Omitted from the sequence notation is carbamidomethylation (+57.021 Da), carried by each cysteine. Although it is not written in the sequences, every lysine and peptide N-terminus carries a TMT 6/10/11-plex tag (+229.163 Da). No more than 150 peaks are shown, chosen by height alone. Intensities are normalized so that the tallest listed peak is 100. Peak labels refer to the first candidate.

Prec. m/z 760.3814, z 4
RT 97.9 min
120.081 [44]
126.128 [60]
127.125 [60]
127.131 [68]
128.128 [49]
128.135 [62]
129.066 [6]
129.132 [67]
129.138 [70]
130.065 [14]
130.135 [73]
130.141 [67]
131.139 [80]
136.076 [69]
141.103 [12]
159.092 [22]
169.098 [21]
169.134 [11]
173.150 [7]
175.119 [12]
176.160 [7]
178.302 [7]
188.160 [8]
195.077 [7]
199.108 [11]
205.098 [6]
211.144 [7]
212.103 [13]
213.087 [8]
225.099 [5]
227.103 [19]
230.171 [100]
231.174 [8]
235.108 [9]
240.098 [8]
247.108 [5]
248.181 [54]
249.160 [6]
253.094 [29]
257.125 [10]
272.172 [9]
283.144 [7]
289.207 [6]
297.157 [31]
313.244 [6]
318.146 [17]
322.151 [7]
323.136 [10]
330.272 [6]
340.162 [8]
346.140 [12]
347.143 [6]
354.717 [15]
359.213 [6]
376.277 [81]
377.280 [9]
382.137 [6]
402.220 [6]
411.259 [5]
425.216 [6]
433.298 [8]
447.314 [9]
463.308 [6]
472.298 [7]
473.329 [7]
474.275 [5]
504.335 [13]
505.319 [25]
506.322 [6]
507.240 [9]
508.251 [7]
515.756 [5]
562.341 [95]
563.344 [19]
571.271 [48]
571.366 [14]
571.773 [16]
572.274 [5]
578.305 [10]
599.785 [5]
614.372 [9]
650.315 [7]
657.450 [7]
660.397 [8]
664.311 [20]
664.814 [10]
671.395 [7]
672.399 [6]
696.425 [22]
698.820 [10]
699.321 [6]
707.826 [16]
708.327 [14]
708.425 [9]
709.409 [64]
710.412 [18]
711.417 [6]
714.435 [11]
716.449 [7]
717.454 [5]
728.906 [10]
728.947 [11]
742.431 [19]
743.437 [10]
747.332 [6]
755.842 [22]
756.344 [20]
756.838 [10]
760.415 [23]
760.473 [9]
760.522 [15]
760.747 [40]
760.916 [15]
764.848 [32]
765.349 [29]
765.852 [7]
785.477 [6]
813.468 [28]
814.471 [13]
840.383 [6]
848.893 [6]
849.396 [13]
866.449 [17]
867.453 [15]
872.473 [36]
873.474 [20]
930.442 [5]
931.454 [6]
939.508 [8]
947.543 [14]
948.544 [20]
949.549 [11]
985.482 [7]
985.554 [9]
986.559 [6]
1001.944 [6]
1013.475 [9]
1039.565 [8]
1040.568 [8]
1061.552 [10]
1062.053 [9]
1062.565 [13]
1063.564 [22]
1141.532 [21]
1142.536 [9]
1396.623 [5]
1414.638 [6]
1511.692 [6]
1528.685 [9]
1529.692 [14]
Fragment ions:
376.277,y1 +K
505.319,y2 +E
562.341,y3 +G
709.409,y4 +F
872.473,y5 +Y
985.554,y6 +L
1013.475,b7
507.240,b7²⁺
1141.532,b8 +Q
571.271,b8²⁺
664.311,b9²⁺ +W
1414.638,b10 +S
707.826,b10²⁺
1528.685,b11 +N
764.848,b11²⁺
848.893,b13²⁺ +PA
1061.552,y16-NH3²⁺
1396.623,b10-H2O
698.820,b10-H2O²⁺
755.842,b11-H2O²⁺
840.383,b13-NH3²⁺
985.482,a7
141.103,PA-CO internal
169.098,PA internal
205.098,FG internal
212.103,NP internal
257.125,QQ internal
297.157,PAQ internal
382.137,HED internal
425.216,PAQQ internal
120.081,Imm-F
136.076,Imm-Y
159.092,Imm-W
230.171,cleaved tag
126.128,reporter
127.125,reporter
127.131,reporter
128.128,reporter
128.135,reporter
129.132,reporter
129.138,reporter
130.135,reporter
130.141,reporter
131.139,reporter
231.174,cleaved tag 13C
377.280,y1 13C
506.322,y2 13C
563.344,y3 13C
571.773,b8²⁺ 13C
572.274,b8²⁺ 13C2
664.814,b9²⁺ 13C
699.321,b10-H2O²⁺ 13C
708.327,b10²⁺ 13C
710.412,y4 13C
711.417,y4 13C2
756.344,b11-H2O²⁺ 13C
765.349,b11²⁺ 13C
765.852,b11²⁺ 13C2
849.396,b13²⁺ 13C
873.474,y5 13C
986.559,y6 13C
1062.053,y16-NH3²⁺ 13C
1142.536,b8 13C
1529.692,b11 13C
Assignment: DHEDSSLQWSNPAQQTLYFGEK (very strong)
Elemental formula: C129[13C]8H202N32[15N]2O44
Calculated monoisotopic mass: 3037.4823 Da
Backbone bonds with an ion: 12 of 21
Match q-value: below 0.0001
Stretches of unproven order: D1-L7, P12-A13, Q14-T16

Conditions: The sample is from Mus musculus. Peptides were produced with trypsin as the protease. The experiment used Orbitrap Fusion Lumos as its mass spectrometer.